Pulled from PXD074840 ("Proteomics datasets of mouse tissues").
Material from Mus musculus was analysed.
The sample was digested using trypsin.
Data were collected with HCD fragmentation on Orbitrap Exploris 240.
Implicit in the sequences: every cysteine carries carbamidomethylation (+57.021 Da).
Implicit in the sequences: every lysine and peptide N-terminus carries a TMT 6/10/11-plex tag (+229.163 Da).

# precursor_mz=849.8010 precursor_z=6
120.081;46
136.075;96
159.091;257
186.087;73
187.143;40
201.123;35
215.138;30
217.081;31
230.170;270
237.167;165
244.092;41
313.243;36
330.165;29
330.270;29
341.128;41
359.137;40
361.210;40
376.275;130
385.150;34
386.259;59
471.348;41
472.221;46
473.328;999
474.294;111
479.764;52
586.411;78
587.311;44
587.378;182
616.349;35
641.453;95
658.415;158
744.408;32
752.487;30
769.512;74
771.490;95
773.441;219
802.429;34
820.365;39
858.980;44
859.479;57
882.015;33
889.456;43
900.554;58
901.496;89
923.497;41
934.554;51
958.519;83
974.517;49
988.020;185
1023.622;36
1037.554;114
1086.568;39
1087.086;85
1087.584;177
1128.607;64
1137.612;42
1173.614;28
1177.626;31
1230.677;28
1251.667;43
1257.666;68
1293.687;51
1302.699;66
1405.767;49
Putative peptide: MLLADQGQSWKEEVVTIDTWMQGLLKPTCLYGQLPK
How sure: near certain, 99%
Modified residues: only the fixed ones; Elemental formula: C220[13C]16H378N50[15N]4O63S3; Mass error: +0.2 ppm; Bonds covered: 22 of 35; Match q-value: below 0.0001; Neutral mass: 5092.762 Da; Order not shown by the fragments: Q8-S9, W10-K11, I17-D18, T19-L25, P27-L30, G32-Q33
Fragment assignments:
- y1, 376.275
- y2, 473.328
- y2++, 237.167
- y3, 586.411
- y5, 771.490
- y6, 934.554
- y10, 1405.767
- y11++, 882.015
- b1, 361.210
- b2, 474.294
- b3, 587.378
- b4, 658.415
- b5, 773.441
- b6, 901.496
- b7, 958.519
- b9, 1173.614
- b11++, 858.980
- b12++, 923.497
- b13++, 988.020
- b14++, 1037.554
- b15++, 1087.086
- b16++, 1137.612
- b18++, 1251.667
- b16-H2O++, 1128.607
- b19-NH3++, 1293.687
- int QG, 186.087
- int TI-CO, 187.143
- int VT, 201.123
- int TI, 215.138
- int DT, 217.081
- int DQ, 244.092
- int TID, 330.165
- int PTC-H2O, 341.128
- int PTC, 359.137
- int LK, 471.348
- int PTCL, 472.221
- int KEE, 616.349
- int GLLK, 641.453
- int WKEE, 802.429
- Imm-Y, 136.075
- Imm-W, 159.091
- tag ion, 230.170
- b11++ isotope, 859.479
- b15++ isotope, 1087.584